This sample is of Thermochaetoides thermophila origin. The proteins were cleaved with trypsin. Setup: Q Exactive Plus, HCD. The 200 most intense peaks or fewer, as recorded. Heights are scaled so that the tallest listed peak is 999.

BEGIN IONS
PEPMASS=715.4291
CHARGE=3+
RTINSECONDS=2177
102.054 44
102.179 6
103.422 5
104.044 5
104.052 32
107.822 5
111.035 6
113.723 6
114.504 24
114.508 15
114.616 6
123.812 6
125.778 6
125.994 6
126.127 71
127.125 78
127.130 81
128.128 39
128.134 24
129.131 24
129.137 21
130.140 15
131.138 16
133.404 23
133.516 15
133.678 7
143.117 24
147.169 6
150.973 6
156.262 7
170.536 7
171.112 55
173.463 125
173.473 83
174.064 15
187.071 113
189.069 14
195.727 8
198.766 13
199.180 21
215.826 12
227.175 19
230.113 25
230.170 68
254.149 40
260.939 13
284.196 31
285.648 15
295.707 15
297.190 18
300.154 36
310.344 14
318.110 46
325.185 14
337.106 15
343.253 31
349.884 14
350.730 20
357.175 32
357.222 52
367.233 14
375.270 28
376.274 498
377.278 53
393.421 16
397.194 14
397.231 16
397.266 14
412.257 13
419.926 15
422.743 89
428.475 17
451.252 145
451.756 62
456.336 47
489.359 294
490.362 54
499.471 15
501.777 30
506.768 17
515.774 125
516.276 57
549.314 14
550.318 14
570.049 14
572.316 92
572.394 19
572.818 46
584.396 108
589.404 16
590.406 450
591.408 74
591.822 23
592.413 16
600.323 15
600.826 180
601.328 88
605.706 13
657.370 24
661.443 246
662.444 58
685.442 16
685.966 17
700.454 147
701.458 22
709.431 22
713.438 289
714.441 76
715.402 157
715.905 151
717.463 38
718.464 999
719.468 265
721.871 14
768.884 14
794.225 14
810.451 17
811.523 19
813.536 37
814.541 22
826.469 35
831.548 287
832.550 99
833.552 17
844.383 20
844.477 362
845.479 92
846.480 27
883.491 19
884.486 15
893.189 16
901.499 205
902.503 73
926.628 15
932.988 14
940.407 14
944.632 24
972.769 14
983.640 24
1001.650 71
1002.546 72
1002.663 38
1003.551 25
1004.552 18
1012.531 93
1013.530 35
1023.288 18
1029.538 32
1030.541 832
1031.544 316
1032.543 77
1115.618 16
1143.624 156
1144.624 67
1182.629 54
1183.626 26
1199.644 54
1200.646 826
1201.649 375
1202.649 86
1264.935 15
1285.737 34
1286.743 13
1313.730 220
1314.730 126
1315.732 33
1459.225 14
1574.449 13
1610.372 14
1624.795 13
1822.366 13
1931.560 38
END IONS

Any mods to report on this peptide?
Modified: yes (a TMT 6/10/11-plex tag on the N-terminus and a TMT 6/10/11-plex tag on K16).

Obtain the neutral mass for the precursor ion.
2143.265 Da, from (m/z − 1.00728) × 3.

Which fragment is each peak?
mz,ion
376.274,y1 +K(tmt)
489.359,y2 +I
590.406,y3 +T
295.707,y3²⁺
661.443,y4 +A
718.464,y5 +G
831.548,y6 +L
944.632,y7 +L
1001.650,y8 +G
343.253,b1 +(tmt)-I
456.336,b2 +L
584.396,b3 +Q
713.438,b4 +E
844.477,b5 +M
901.499,b6 +G
1030.541,b7 +E
1143.624,b8 +L
1200.646,b9 +G
1313.730,b10 +L
572.394,y3-H2O
700.454,y5-H2O
350.730,y5-H2O²⁺
813.536,y6-H2O
926.628,y7-H2O
983.640,y8-H2O
826.469,b5-H2O
883.491,b6-H2O
1012.531,b7-H2O
1182.629,b9-H2O
685.442,a4
1002.546,a7
1285.737,a10
709.431,precursor-H2O³⁺
143.117,internal LG-CO
171.112,internal LG
187.071,internal GE
189.069,internal MG
199.180,internal LL-CO
227.175,internal LL
230.113,internal GAT
284.196,internal LGL
300.154,internal GEL
318.110,internal EMG
357.175,internal GELG
102.054,Imm-E
104.052,Imm-M
230.170,cleaved tag
126.127,reporter
127.125,reporter
127.130,reporter
128.128,reporter
128.134,reporter
129.131,reporter
129.137,reporter
130.140,reporter
131.138,reporter
377.278,y1+i
490.362,y2+i
591.408,y3+i
592.413,y3+2i
662.444,y4+i
701.458,y5-H2O+i
714.441,b4+i
719.468,y5+i
814.541,y6-H2O+i
832.550,y6+i
833.552,y6+2i
845.479,b5+i
846.480,b5+2i
902.503,b6+i
1003.551,a7+i
1004.552,a7+2i
1013.530,b7-H2O+i
1031.544,b7+i
1032.543,b7+2i
1144.624,b8+i
1183.626,b9-H2O+i
1201.649,b9+i
1202.649,b9+2i
1286.743,a10+i
1314.730,b10+i
1315.732,b10+2i

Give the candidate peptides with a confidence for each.
(tmt)-ILQEMGELGLLGATIK(tmt)
P(correct): 99%

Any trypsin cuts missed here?
Zero.

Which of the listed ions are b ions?
b1, b2, b3, b4, b5, b6, b7, b8, b9 and b10.